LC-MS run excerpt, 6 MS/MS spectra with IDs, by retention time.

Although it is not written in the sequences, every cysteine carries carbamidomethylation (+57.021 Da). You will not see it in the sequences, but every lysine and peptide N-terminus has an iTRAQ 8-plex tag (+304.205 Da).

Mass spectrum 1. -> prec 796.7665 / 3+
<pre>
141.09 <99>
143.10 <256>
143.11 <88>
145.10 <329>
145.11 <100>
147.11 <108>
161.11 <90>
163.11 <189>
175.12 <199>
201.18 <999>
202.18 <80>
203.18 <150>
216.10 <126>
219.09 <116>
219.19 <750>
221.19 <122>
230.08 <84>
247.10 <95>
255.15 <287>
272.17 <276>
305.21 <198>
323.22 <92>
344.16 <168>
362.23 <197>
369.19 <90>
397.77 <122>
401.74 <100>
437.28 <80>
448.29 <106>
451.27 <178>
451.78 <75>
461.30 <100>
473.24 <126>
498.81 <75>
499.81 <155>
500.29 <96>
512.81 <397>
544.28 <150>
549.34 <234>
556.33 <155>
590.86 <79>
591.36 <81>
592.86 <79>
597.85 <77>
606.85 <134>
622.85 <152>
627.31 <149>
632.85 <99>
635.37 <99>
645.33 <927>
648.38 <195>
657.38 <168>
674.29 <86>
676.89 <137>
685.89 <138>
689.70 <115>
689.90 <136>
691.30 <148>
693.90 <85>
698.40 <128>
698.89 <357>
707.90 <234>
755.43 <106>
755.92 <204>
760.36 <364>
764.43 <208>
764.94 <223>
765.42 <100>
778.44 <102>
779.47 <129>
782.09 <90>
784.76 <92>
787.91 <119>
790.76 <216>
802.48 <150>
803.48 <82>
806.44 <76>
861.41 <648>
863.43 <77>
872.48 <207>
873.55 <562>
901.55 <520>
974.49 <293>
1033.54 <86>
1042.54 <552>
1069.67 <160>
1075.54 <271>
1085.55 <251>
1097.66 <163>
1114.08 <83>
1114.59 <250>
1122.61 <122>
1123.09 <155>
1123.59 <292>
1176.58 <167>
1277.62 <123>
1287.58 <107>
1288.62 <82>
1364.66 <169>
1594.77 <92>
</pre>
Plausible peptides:
  GKTESTTTLTDTASNPR (99%)
Mods: only the fixed ones
Calculated monoisotopic mass: 2387.2754 Da
Bond coverage: 15 of 16
Precursor neutral mass: 2387.278 Da
Explained peaks: y1 (175.12), y2 (272.17), y4 (473.24), y5 (544.28), y6 (645.33), y7 (760.36), y8 (861.41), y9 (974.49), y10 (1075.54), y11 (1176.58), y12 (1277.62), y13 (1364.66), y15 (1594.77), b1 (362.23), b2++ (397.77), b3++ (448.29), b4++ (512.81), b5++ (556.33), b6++ (606.85), b7++ (657.38), b8++ (707.90), b9++ (764.43), b11++ (872.48), y2-NH3 (255.15), y3-NH3 (369.19), y6-H2O (627.31), b6-H2O++ (597.85), b7-H2O++ (648.38), b8-H2O++ (698.89), b9-H2O++ (755.43), b9-NH3++ (755.92), b10-NH3++ (806.44), prec-H2O+++ (790.76), b9++ M+1 (764.94)

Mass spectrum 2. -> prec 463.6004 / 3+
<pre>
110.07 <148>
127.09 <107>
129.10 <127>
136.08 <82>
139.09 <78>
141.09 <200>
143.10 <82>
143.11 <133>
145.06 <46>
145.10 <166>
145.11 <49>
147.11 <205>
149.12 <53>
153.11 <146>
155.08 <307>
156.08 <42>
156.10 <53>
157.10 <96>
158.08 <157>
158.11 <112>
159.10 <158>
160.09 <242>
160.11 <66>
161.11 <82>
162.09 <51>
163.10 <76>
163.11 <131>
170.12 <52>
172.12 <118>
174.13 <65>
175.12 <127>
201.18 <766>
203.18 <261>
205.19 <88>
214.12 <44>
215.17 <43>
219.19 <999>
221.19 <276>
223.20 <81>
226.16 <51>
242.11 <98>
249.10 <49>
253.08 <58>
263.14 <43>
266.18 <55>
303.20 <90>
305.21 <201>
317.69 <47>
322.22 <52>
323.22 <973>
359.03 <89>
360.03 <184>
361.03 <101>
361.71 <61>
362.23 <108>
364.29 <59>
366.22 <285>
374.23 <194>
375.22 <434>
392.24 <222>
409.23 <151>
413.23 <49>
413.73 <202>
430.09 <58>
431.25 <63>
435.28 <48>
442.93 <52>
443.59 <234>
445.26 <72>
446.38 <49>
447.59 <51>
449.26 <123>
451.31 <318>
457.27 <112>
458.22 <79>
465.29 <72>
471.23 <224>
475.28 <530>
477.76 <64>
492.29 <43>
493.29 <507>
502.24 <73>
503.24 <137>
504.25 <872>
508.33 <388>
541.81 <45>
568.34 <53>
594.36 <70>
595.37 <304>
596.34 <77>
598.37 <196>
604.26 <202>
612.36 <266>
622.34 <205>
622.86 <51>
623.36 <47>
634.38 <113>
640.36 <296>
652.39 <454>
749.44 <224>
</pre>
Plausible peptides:
  STFPGSGK (90%)
Mods: only the fixed ones
Calculated monoisotopic mass: 1387.7921 Da
Bond coverage: 7 of 7
Precursor neutral mass: 1387.779 Da
Explained peaks: y1 (451.31), y2 (508.33), y3 (595.37), y4 (652.39), y5 (749.44), y5++ (375.22), b1 (392.24), b2 (493.29), b3 (640.36), y4-H2O (634.38), y4-H2O++ (317.69), y5-H2O++ (366.22), b2-H2O (475.28), b3-H2O (622.34), a2 (465.29), a3 (612.36), internal PGS (242.11), tag ion (305.21)

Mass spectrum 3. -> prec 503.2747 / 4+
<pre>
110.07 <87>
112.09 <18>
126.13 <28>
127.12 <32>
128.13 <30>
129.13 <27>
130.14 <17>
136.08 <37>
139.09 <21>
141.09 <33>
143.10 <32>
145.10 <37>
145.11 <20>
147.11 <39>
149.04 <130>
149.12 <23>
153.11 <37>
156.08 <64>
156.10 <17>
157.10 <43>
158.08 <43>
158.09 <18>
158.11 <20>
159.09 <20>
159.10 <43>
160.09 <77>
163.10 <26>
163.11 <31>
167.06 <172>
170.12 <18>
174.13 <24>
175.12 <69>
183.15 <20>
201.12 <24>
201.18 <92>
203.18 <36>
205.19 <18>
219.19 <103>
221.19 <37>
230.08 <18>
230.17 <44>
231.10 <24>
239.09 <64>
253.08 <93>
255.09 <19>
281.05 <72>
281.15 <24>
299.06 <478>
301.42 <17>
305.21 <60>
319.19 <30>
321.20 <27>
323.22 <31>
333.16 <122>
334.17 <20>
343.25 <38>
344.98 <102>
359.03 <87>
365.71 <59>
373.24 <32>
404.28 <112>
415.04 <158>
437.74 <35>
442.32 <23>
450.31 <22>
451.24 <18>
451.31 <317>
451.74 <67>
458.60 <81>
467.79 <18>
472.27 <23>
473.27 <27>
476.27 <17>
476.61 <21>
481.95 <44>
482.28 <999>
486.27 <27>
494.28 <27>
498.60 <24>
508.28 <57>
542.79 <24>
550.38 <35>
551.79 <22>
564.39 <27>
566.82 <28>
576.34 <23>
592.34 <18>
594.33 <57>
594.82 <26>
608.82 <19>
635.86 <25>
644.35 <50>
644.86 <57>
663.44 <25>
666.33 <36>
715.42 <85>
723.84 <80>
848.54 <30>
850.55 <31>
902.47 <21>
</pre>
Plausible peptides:
  RDYYLSNDDIK (90%)
Mods: only the fixed ones
Calculated monoisotopic mass: 2009.0679 Da
Bond coverage: 7 of 10
Precursor neutral mass: 2009.070 Da
Explained peaks: y1 (451.31), b2 (576.34), b4 (902.47), b4++ (451.74), b5++ (508.28), b6++ (551.79), b8++ (666.33), b9++ (723.84), b6-H2O++ (542.79), immonium R-NH3 (112.09), immonium Y (136.08)

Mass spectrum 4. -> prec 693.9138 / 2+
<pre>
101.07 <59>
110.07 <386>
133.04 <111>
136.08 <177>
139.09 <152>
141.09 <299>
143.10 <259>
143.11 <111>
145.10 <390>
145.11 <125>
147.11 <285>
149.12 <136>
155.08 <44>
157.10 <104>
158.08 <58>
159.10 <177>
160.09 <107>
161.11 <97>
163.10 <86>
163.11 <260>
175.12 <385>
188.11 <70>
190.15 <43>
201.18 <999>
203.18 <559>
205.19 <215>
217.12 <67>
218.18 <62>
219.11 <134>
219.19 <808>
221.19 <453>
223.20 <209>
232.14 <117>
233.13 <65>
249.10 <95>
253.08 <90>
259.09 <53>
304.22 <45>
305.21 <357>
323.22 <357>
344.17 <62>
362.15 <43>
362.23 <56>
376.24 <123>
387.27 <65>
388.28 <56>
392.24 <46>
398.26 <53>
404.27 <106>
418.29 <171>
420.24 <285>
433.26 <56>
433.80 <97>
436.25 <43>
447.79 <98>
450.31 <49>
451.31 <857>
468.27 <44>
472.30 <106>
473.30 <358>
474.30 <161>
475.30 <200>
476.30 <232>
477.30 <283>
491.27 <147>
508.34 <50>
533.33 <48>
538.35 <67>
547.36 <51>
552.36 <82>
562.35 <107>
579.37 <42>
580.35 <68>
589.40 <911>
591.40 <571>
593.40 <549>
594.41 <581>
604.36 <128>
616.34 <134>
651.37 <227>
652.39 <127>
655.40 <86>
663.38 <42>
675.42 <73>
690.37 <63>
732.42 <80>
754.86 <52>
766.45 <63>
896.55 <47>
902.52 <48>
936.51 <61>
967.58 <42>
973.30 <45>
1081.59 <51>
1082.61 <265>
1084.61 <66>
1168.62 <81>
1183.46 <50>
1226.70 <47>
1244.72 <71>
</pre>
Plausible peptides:
  DALQGFK (90%)
Mods: only the fixed ones
Calculated monoisotopic mass: 1385.8128 Da
Bond coverage: 5 of 6
Precursor neutral mass: 1385.813 Da
Explained peaks: y1 (451.31), y3 (655.40), y4++ (392.24), y5 (896.55), y6 (967.58), b1 (420.24), b2 (491.27), b3 (604.36), b4 (732.42), b6 (936.51), y4-NH3 (766.45), immonium Q (101.07)

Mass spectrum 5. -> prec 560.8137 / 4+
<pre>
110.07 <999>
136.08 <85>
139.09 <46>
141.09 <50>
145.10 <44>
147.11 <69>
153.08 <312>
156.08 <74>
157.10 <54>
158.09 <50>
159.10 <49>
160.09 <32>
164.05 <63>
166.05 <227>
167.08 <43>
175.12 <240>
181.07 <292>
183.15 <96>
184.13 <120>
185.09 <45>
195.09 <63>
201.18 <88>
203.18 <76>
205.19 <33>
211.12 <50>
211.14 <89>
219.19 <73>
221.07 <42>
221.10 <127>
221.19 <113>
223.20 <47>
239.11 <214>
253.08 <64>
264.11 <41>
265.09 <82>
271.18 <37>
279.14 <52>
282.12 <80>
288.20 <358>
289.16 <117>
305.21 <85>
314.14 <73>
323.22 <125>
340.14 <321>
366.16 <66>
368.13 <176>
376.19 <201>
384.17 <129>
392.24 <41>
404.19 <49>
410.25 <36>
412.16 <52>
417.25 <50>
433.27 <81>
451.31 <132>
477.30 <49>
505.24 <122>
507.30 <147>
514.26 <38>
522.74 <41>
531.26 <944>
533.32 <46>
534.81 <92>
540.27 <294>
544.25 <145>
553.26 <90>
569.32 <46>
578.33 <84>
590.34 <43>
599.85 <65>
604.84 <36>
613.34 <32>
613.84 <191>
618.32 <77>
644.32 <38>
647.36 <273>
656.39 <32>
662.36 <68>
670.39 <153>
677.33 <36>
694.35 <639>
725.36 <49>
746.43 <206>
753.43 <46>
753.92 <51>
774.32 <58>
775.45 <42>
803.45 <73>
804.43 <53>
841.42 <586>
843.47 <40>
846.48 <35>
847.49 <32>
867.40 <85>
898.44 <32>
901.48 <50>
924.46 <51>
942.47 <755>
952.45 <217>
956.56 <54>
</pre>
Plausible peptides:
  KTDDSALPSVITDGGR (90%)
Mods: only the fixed ones
Calculated monoisotopic mass: 2239.2269 Da
Bond coverage: 11 of 15
Precursor neutral mass: 2239.226 Da
Explained peaks: y1 (175.12), y3 (289.16), y4 (404.19), y5 (505.24), y6 (618.32), y8 (804.43), y9 (901.48), b3++ (477.30), b4++ (534.81), b5++ (578.33), b6++ (613.84), b7++ (670.39), y1-NH3 (158.09), b5-H2O++ (569.32), b6-H2O++ (604.84), b9-H2O++ (753.43), b9-NH3++ (753.92), b10-NH3++ (803.45)

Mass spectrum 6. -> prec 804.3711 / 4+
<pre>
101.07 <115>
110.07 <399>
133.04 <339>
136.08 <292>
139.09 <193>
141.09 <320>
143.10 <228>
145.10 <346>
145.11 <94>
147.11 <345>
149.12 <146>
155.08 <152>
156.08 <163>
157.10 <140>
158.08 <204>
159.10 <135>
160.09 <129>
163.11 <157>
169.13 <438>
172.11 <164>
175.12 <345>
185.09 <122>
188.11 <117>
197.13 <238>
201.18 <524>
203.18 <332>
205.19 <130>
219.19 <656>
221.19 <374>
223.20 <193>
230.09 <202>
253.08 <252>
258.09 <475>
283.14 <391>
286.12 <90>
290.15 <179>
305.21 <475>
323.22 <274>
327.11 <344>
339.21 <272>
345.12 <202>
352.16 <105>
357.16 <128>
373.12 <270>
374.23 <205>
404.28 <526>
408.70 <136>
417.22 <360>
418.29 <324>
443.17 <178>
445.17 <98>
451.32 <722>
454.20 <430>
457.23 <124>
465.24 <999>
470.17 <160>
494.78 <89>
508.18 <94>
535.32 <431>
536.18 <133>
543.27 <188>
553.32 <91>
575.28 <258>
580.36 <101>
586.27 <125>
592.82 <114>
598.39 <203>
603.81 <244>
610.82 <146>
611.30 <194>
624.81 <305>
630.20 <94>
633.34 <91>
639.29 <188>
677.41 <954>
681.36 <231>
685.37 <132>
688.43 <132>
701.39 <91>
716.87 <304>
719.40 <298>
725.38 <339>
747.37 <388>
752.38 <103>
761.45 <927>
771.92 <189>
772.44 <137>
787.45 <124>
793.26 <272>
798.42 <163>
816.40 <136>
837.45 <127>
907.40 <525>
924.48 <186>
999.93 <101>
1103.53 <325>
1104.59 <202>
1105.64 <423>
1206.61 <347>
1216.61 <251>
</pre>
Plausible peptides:
  CPGQCPVIPCPDCYPGQSCPEK (99%)
Mods: only the fixed ones
Calculated monoisotopic mass: 3213.4635 Da
Bond coverage: 11 of 21
Precursor neutral mass: 3213.455 Da
Explained peaks: y1 (451.32), y2 (580.36), y3 (677.41), y3++ (339.21), y4 (837.45), y5 (924.48), y8 (1206.61), y8++ (603.81), y14++ (999.93), b1 (465.24), b4 (747.37), b5 (907.40), b7 (1103.53), b8 (1216.61), internal PGQ (283.14), internal SCP-H2O (327.11), internal SCP (345.12), internal CPV (357.16), internal CPD (373.12), internal PGQC (443.17), internal PCPD (470.17), internal PDCY (536.18), internal PCPDC (630.20), internal PGQCPV (639.29), internal PCPDCY (793.26), immonium Q (101.07), immonium C(cam) (133.04), immonium Y (136.08)

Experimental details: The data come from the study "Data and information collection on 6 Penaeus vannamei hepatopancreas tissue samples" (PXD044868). Sample organism: Penaeus vannamei. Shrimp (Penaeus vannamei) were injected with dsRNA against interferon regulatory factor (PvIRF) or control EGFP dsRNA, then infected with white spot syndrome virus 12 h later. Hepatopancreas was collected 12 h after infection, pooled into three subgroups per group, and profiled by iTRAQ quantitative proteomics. Sample details: material: hepatopancreas; treatment: white spot syndrome virus infection; time: 12 h post infection. Protein digestion was performed with trypsin. MS used: Q Exactive HF.